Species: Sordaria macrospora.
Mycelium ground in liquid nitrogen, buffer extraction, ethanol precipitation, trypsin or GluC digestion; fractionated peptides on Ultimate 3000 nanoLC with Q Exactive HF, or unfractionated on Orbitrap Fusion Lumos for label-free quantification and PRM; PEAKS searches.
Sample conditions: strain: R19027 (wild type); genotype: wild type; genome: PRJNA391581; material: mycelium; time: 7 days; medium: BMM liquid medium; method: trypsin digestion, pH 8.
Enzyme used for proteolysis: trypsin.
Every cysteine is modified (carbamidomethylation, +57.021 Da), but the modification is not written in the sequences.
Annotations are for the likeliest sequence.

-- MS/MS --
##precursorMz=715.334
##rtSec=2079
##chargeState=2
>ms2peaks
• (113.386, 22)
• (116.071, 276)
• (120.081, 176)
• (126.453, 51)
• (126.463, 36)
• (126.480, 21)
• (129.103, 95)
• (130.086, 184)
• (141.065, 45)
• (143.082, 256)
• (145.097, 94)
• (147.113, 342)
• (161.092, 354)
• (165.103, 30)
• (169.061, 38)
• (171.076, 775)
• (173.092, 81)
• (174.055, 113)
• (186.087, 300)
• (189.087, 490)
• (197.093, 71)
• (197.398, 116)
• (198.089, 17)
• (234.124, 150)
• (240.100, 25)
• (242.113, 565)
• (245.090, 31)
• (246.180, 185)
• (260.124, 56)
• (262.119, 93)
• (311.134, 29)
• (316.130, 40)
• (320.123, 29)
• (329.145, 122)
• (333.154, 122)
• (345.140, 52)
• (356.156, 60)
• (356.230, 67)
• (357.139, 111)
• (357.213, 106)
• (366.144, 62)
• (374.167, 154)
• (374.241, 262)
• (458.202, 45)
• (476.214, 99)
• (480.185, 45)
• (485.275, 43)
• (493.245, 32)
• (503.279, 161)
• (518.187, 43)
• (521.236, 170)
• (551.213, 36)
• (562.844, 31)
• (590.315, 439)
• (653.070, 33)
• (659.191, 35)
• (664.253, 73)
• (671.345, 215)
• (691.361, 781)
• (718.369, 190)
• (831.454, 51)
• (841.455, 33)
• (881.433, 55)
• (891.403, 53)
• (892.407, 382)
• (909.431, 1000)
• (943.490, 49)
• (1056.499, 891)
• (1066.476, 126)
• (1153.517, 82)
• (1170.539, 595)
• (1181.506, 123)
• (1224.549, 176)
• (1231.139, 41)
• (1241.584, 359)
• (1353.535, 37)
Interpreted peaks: 120.081 is imm(F); 129.103 is y1-H2O; 130.086 is y1-NH3; 145.097 is int TA-CO; 147.113 is y1; 161.092 is a2; 171.076 is b2-H2O; 173.092 is int TA; 186.087 is int AN; 189.087 is b2; 234.124 is int NF-CO; 242.113 is b3-H2O; 246.180 is y2; 260.124 is b3; 262.119 is int NF; 320.123 is int W[+31.9898]T; 333.154 is int ANF; 345.140 is int SEQ; 356.156 is b4-H2O; 356.230 is y3-H2O; 357.139 is b4-NH3; 357.213 is y3-NH3; 366.144 is int FW[+31.9898]; 374.167 is b4; 374.241 is y3; 480.185 is int NFW[+31.9898]; 485.275 is y4-H2O; 503.279 is y4; 521.236 is b5; 590.315 is y5; 691.361 is y6; 892.407 is y7-NH3; 909.431 is y7; 1056.499 is y8; 1153.517 is y9-NH3; 1170.539 is y9; 1224.549 is y10-NH3; 1241.584 is y10
Sequences that fit: {"STANFW[+31.9898]TSEQVK": "90%"}
Theoretical neutral mass: 1428.6521 Da
Intensity explained: 79%
Bonds covered: 10 of 11
Protein: tyrosinase (SMACR_01459, A0A8S8ZTB1)
Protein positions: 430-441